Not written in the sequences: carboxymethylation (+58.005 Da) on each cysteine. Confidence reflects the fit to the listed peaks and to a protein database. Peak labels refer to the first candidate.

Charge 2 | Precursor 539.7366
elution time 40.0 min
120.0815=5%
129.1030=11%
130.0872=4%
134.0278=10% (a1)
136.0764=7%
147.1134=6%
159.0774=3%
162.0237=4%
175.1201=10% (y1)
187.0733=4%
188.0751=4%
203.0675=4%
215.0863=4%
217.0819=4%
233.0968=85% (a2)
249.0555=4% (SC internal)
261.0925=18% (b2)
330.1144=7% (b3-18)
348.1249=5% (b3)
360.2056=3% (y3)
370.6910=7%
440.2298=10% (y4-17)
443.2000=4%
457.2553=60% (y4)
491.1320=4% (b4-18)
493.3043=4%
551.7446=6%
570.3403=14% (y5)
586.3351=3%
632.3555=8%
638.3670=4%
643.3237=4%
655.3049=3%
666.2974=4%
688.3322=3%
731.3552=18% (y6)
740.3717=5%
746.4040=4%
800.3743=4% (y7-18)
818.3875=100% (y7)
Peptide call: CVSCLPGQR - 99%
Modified residues: only the fixed ones; Formula: C42H71N13O16S2; Calculated mass: 1077.4583 Da; Intensity explained: 74%; Bond coverage: 6 of 8; Precursor neutral mass: 1077.459 Da; Residues the ladder does not order: C1-V2, G7-Q8

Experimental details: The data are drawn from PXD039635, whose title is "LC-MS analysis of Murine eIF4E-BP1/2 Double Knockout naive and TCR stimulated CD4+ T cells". The sample was obtained from Mus musculus. Sorted naive CD4+ T cells lysed in RIPA, run into a stacking gel band, reduced, alkylated, trypsin digested; nanoLC (C18, 3 h gradient) on Orbitrap Fusion, HCD. The sample: material: CD4+ T cells. The enzyme used for digestion was trypsin. Data were collected on Orbitrap Fusion.